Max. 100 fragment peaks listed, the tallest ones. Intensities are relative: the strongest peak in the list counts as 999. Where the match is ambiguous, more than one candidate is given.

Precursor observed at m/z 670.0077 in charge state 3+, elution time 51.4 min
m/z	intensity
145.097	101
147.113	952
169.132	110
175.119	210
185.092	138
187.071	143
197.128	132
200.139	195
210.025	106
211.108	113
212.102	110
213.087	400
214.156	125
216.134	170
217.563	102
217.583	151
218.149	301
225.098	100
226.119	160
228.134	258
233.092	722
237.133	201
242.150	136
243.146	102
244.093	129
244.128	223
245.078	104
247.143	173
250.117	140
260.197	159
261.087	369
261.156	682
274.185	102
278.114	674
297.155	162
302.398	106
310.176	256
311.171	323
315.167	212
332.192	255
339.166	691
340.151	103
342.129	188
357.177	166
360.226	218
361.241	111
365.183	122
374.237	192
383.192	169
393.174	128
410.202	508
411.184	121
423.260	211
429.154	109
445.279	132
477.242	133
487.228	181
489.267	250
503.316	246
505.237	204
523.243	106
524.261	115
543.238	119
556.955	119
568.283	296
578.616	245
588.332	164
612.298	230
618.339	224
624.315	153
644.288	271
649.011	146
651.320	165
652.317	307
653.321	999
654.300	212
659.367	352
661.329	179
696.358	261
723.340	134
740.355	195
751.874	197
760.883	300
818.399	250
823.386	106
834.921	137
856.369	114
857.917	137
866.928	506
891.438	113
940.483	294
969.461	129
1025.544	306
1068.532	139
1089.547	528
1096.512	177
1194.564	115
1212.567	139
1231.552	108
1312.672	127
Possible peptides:
1. INM[+15.9949]AHLC[+57.0215]IVGSHAVN[+0.9840]GVAK	probable, 90%
2. INMAH[+15.9949]LC[+57.0215]IVGSHAVN[+0.9840]GVAK	outside chance, 5%
Same sequence; the site is what is uncertain.
Molecular formula: C85H142N26O26S2
Monoisotopic mass: 2007.0030 Da
Error: -0.9 ppm
Intensity explained: 21%
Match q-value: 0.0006
Source protein: Glycogen phosphorylase, liver form (PYGL, P06737)
Location: 440-458
Residues the ladder does not order: I1-N2, M3-L6, G10-S11, G16-V17
Labelled peaks, assuming the first: y1 at 147.113; y2 at 218.149; y4 at 374.237; y5 at 489.267; y6 at 588.332; y7 at 659.367; y10 at 940.483; y13 at 1312.672; b2 at 228.134; b6 at 696.358; b7 at 856.369; b8 at 969.461; b9 at 1068.532; b11 at 1212.567; b2-NH3 at 211.108; b3-CH4SO at 311.171; b11-H2O at 1194.564; b14-NH3²⁺ at 751.874; a2 at 200.139

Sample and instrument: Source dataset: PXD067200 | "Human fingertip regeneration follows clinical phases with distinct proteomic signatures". The sample comes from Homo sapiens. Protease for the digest: trypsin. Instrument used: Q Exactive HF.